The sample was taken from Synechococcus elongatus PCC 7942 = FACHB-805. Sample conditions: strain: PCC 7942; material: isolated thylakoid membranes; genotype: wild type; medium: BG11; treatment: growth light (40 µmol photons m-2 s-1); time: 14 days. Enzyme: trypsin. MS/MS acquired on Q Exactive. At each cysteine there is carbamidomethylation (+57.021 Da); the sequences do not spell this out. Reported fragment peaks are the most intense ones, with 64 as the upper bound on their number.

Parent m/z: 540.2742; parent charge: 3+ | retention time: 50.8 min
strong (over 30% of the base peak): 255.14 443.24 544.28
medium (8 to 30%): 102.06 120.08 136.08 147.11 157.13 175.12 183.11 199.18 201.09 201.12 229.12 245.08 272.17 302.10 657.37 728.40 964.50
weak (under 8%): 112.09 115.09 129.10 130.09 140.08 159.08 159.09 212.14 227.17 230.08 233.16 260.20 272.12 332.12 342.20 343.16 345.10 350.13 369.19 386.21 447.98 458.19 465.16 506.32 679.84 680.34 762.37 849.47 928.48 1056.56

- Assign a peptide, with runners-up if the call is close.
  LLDEGYAEAITGNPR [firm]

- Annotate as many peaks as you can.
  102.06 is imm E | 112.09 is imm R-NH3 | 136.08 is imm Y | 159.08 is int TG | 175.12 is y1 | 199.18 is a2 | 201.09 is int AE | 201.12 is int LD-CO | 227.17 is b2 | 229.12 is int LD | 245.08 is int DE | 255.14 is y2-NH3 | 272.12 is int AEA | 272.17 is y2 | 302.10 is int DEG | 332.12 is int EGY-H2O | 342.20 is b3 | 350.13 is int EGY | 369.19 is y3-NH3 | 386.21 is y3 | 443.24 is y4 | 465.16 is int DEGY | 544.28 is y5 | 657.37 is y6 | 728.40 is y7 | 762.37 is b7 | 928.48 is y9